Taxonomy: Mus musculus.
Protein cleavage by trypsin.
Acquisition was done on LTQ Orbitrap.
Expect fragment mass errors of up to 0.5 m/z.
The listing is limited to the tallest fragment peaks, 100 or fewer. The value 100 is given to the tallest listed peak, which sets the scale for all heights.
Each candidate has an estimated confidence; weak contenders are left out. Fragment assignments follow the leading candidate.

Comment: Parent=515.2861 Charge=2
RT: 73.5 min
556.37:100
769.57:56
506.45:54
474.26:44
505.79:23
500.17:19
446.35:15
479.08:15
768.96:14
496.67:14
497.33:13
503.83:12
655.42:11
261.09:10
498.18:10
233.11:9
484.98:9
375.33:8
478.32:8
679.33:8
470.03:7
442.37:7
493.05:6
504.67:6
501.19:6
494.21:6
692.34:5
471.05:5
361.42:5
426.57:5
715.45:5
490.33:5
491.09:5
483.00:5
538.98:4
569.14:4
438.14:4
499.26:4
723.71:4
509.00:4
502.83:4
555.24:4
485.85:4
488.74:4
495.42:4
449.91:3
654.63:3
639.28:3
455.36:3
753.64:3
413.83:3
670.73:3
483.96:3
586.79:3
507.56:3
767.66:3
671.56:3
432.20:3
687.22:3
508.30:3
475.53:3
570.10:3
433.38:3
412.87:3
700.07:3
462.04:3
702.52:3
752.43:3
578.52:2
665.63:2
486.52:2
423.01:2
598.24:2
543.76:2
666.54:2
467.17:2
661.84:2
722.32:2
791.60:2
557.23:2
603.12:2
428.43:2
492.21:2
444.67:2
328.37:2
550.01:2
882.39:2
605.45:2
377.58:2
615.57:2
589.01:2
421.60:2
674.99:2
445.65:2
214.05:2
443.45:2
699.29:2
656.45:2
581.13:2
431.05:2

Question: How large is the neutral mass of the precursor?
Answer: In daltons, 1028.558, from (m/z − 1.00728) × 2.

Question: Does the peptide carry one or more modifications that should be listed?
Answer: Yes. Present: a heavy SILAC label on R8.

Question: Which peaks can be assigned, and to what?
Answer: 556.37 = y4, 655.42 = y5, 769.57 = y6, 261.09 = b2, 375.33 = b3, 474.26 = b4, 702.52 = b6, 233.11 = a2, 446.35 = a4, 506.45 = prec-H2O²⁺, 557.23 = y4 isotope, 656.45 = y5 isotope

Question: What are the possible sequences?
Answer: FLNVPMFR[+6.0201]
Assignment confidence: fairly high

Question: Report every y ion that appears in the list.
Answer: y4, y5 and y6.